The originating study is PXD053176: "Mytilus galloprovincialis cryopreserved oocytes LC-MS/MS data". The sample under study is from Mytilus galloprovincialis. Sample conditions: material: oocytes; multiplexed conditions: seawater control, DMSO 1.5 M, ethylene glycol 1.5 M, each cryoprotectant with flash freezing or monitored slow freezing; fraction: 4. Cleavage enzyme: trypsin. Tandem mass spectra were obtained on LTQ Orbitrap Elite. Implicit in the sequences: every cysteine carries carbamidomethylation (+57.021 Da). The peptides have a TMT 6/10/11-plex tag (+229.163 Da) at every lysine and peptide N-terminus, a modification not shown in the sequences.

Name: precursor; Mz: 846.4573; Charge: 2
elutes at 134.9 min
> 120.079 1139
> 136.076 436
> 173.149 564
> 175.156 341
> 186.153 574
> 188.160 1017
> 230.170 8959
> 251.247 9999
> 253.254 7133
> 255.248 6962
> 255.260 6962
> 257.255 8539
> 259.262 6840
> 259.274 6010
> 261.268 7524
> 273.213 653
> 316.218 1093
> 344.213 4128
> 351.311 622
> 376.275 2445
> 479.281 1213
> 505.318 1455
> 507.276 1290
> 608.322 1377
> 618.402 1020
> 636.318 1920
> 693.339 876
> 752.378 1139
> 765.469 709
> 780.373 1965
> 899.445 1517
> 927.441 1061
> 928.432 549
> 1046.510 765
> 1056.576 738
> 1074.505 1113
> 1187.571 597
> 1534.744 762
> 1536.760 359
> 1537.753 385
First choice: NYEGSFFLEK (99%)
Calculated mass: 1690.8972 Da; Intensity explained: 35%; Bonds covered: 9 of 9; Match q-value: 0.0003; Order not shown by the fragments: none
Matched peaks: y1 376.275; y2 505.318; y3 618.402; y4 765.469; b1 344.213; b2 507.276; b3 636.318; b4 693.339; b5 780.373; b6 927.441; b7 1074.505; a1 316.218; a2 479.281; a3 608.322; a5 752.378; a6 899.445; a7 1046.510; Imm-F 120.079; Imm-Y 136.076; intact tag 230.170